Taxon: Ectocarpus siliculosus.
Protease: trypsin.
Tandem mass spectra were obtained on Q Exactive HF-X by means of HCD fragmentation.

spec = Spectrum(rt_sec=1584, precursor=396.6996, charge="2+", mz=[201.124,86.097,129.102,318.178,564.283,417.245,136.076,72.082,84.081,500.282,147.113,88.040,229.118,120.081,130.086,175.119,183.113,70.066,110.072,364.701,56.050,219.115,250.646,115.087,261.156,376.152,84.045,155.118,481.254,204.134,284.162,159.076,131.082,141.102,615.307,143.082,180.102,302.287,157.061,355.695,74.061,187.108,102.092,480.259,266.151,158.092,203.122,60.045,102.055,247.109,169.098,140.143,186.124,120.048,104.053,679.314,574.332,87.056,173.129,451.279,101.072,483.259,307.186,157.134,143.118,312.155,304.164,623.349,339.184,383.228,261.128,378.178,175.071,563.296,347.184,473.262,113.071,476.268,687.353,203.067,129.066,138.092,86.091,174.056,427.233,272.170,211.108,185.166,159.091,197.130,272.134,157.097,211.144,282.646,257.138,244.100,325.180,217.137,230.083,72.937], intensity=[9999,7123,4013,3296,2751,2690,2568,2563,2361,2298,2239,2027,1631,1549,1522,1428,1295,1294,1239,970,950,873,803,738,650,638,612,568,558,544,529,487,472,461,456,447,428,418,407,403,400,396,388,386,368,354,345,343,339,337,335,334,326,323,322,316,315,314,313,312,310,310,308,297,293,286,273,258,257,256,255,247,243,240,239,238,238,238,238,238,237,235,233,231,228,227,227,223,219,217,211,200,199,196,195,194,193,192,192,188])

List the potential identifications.
- DLM[Oxidation]VGGGK 99%

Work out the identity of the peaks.
mz,ion
201.124,a2
86.097,imm(L/I)
129.102,y1-H2O
318.178,y4
564.283,y6
417.245,y5
72.082,imm(V)
84.081,imm(K-NH3)
500.282,y6-CH4SO
147.113,y1
88.040,a1
229.118,b2
130.086,y1-NH3
364.701,precursor-CH4SO++
219.115,int M[Oxidation]V-CO
250.646,y6-CH4SO++
261.156,y3
376.152,b3
204.134,y2
187.108,y2-NH3
247.109,int M[Oxidation]V
186.124,y2-H2O
104.053,imm(M)
307.186,y7-CH4SO++
312.155,b3-CH4SO
339.184,y7++
261.128,int LM[Oxidation]
211.108,b2-H2O
157.097,int VG
282.646,y6++

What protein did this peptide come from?
Beta-1,6-glucan active enzyme, family GH16 (Esi_0100_0034, D8LC98), residues 569 to 576.